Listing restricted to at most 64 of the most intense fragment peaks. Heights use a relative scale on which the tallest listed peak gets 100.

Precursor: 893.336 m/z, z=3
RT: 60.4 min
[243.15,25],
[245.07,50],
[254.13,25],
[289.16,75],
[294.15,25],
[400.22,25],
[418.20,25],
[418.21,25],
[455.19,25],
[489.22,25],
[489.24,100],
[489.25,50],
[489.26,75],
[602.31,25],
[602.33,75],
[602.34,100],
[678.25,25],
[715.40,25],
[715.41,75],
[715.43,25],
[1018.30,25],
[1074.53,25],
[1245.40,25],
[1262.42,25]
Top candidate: HVGS[Phospho]S[Phospho]DEEDEDEDDDELLAEGGR [90%]
Modifications: phosphorylation on S4 and phosphorylation on S5
Calculated mass: 2676.9226 Da
Backbone bonds with an ion: 6 of 22
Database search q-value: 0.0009
Protein: HECT-type E3 ubiquitin transferase (CHLRE_01g012450v5, A0A2K3E5J0)
Protein positions: 3118-3140
Taxon: Chlamydomonas reinhardtii
Measured neutral mass: 2676.986 Da
Fragment ions:
489.24 y5
289.16 y3
602.33 y6
715.41 y7
418.20 y4
1018.30 b9-H3PO4
1074.53 y10
1262.42 y22-NH3(2+)

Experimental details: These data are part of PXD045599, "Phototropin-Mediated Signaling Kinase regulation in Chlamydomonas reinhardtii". Material from Chlamydomonas reinhardtii was analysed. The digesting enzyme was trypsin. Spectra from TripleTOF 5600.